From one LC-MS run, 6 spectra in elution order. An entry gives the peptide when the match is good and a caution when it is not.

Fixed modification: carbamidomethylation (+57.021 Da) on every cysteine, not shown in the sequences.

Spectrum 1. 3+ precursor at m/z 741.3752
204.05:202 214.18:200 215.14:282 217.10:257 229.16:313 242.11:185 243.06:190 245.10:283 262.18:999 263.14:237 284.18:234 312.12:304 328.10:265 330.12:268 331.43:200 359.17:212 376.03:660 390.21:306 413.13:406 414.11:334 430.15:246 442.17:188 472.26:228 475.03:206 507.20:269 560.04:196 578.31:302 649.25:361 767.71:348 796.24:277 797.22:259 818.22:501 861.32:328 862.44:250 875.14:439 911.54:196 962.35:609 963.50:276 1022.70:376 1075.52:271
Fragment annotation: 204.05 y2 +GK; 390.21 y3 +W; 861.32 y7; 962.35 y8 +T; 1075.52 y9 +I; 767.71 y14 2+; 818.22 y15 2+ +T; 262.18 b2 +FN; 376.03 b3 +N; 475.03 b4 +V; 245.10 b2-NH3; 963.50 y8 iso1
Match: FNNVLTSNGAEITGTK(but)DWGK (prob. 65%)

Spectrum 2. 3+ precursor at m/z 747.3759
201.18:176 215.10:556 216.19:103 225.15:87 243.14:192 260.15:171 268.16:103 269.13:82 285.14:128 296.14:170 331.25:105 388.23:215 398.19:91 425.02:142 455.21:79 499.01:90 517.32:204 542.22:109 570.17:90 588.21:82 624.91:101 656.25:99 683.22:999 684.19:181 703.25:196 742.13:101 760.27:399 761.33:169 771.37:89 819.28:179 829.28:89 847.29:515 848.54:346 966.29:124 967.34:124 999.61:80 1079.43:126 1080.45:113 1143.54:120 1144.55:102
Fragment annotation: 260.15 y2 +LK; 331.25 y3 +A; 388.23 y4 +G; 517.32 y5 +E; 703.25 y7 +GE; 760.27 y8 +G; 847.29 y9 +S; 1143.54 y13; 771.37 y16 2+ +HFI; 999.61 y21 2+; 243.14 b2 +EL; 225.15 b2-H2O; 296.14 b3-H2O; 1079.43 b10-H2O; 215.10 a2; 761.33 y8 iso1; 1144.55 y13 iso1
Match: ELAESGIHFIGT(-h2o)GVSGGEEGALK (prob. 50%) / ELAES(-h2o)GIHFIGTGVSGGEEGALK (prob. 20%) / ELAE(-h2o)SGIHFIGTGVSGGEEGALK (prob. 10%)
The doubt is over which residue is modified.

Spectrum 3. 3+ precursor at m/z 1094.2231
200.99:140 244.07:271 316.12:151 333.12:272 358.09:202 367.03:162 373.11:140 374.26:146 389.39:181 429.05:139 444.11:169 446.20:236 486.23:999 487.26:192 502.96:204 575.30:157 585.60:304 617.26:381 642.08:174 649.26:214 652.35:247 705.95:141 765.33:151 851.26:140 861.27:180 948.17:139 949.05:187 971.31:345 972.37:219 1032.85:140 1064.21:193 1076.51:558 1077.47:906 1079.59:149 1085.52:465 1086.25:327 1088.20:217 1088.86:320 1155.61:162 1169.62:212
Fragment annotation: 486.23 y5; 617.26 y6 +M; 971.31 y10; 1169.62 y11 +K(but); 585.60 y11 2+; 642.08 y12 2+ +L; 705.95 y14 2+ +GA; 1064.21 y22 2+; 861.27 y26 3+; 1155.61 b23 2+; 851.26 b26 3+ +GPS; 1079.59 b10-H2O; 1088.20 prec-H2O 3+; 487.26 y5 iso1; 972.37 y10 iso1
Match: ELAESGIHFIGTGVSGGEEGALK(but)GPSIMPGGQK (prob. 40%)

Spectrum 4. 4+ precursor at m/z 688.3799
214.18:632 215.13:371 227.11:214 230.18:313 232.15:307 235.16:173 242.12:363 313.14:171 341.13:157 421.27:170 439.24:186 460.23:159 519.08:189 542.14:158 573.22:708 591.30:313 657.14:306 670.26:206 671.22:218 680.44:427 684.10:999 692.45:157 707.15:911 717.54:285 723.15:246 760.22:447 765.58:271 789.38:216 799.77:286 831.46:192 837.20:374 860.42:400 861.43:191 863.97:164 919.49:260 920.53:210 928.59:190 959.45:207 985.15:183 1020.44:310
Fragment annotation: 232.15 y2 +GR; 460.23 y4 +VE; 591.30 y5 +M; 789.38 y6 +K(but); 860.42 y7 +A; 959.45 y8 +V; 707.15 y12 2+; 863.97 y15 2+ +EGK; 1020.44 y18 2+ +ALQ; 680.44 y18 3+; 723.15 y19 3+ +Q; 837.20 y22 3+ +LTQ; 242.12 b2 +QI; 670.26 b12 2+; 573.22 y5-H2O; 439.24 b4-NH3; 214.18 a2 or y2-H2O; 799.77 y14 2+ or y21 3+; 684.10 prec-H2O 4+; 861.43 y7 iso1
Match: QILTQQALQEGKPENIVAK(but)MVEGR (prob. 90%)
PTMs: butyrylation on K19 | Bond coverage: 11 of 23 | Protein match: Elongation factor Ts (tsf, P80700) | Protein positions: 207-230

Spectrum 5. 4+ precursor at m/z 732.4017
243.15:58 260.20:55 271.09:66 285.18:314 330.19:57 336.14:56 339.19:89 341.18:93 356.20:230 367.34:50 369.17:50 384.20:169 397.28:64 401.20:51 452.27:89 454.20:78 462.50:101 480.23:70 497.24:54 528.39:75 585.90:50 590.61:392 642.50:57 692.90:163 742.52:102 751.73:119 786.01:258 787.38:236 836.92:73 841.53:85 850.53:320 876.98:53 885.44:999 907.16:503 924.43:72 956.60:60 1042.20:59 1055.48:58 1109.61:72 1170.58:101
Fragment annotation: 401.20 y3 +LIR; 751.73 y13 2+; 885.44 y16 2+ +PGI; 590.61 y16 3+; 369.17 b4; 271.09 y2-NH3; 384.20 y3-NH3; 341.18 a4
Match: LTN(-nh3)GIEVTAYIPGIGHNLQEHSVVLIR (prob. 30%)

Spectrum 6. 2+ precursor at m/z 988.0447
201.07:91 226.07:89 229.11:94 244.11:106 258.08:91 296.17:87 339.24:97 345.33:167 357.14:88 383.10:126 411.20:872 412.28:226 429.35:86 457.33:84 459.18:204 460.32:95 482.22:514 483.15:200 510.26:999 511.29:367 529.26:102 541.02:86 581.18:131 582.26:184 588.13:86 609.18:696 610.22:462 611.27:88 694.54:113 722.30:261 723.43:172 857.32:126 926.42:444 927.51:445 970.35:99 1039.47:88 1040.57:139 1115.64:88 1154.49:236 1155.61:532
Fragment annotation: 345.33 y3 +PTK; 459.18 y4 +N; 588.13 y5 +E; 926.42 y8 +PQL; 1039.47 y9 +I; 429.35 b4; 296.17 b3-H2O; 411.20 b4-H2O; 510.26 b5-H2O; 609.18 b6-H2O; 722.30 b7-H2O; 412.28 b4-H2O iso1; 511.29 b5-H2O iso1
Match: ELADVVLVD(-h2o)IPQLENPTK (prob. 85%)
PTMs: dehydration on D9 | Bond coverage: 6 of 17 | Protein match: Malate dehydrogenase (mdh, P49814) | Protein positions: 28-45

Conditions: The sample under study is from Bacillus subtilis subsp. subtilis NCIB 3610 = ATCC 6051 = DSM 10. Sample details: strain: NCIB 3610; material: pellicle biofilm cells; time: 28 h. Proteolysis: trypsin. These are HCD spectra. Fragment tolerance: 0.5 m/z.